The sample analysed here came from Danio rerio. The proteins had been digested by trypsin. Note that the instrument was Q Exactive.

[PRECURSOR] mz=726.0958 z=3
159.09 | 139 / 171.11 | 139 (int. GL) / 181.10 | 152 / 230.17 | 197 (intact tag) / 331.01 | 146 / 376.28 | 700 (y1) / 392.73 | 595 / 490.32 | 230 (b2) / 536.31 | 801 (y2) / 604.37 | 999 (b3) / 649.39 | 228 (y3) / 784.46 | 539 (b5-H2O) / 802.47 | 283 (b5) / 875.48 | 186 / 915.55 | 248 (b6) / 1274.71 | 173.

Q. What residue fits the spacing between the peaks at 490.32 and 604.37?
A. Observed difference: 114.05. Matching residue: asparagine (N). Residue mass: 114.04.

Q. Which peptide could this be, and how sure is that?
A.
- [+229.1629]-FINPTLLVGLTELC[+57.0215]K[+229.1629]: 0.99